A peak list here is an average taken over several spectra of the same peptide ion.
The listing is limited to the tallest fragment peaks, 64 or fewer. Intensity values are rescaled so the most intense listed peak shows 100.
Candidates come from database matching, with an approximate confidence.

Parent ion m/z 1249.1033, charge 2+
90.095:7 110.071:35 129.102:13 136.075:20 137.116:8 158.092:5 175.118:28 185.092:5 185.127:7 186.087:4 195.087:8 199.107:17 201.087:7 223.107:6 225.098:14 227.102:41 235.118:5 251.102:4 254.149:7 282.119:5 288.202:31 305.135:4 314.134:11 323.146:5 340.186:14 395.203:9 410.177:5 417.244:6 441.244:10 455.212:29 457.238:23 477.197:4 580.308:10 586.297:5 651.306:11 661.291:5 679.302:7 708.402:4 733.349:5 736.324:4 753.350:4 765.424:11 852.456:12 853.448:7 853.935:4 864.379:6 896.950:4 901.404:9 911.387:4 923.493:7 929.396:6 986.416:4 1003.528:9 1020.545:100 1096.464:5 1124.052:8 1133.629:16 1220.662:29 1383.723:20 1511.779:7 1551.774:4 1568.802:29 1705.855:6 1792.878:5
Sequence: YSPELDSHGQYSLPASGKYELR, probability 0.99
Modifications: none | Molecular formula: C111H165N29O37 | Backbone bonds with an ion: 18 of 21 | Protein: Inhibitor of g-type lysozyme (pliG, P76002) | Species: Escherichia coli | Order not fixed by the main ion series: Y1-S2, P3-E4, L5-D6
Marked peaks:
175.118  y1+
288.202  y2+
417.244  y3+
580.308  y4+
708.402  y5+
765.424  y6+
852.456  y7+
923.493  y8+
1020.545  y9+
1133.629  y10+
1220.662  y11+
1383.723  y12+
1511.779  y13+
1568.802  y14+
1705.855  y15+
1792.878  y16+
896.950  y16++
1124.052  y20++
251.102  b2+
477.197  b4+
929.396  b8+
986.416  b9+
158.092  y1-NH3+
1003.528  y9-NH3+
1551.774  y14-NH3+
911.387  b8-H2O+
1096.464  b10-H2O+
223.107  a2+
901.404  a8+
185.092  int(SP)
186.087  int(GQ)
195.087  int(HG)
199.107  int(PE-CO)
225.098  int(SH)
227.102  int(PE)
282.119  int(SHG)
314.134  int(SPE)
323.146  int(HGQ)
340.186  int(PEL)
410.177  int(SHGQ)
441.244  int(PASGK)
455.212  int(PELD)
679.302  int(PELDSH)
110.071  immonium H
136.075  immonium Y
853.448  y7+ iso1

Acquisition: The sample material stems from Escherichia coli. Tandem mass spectra were obtained by HCD.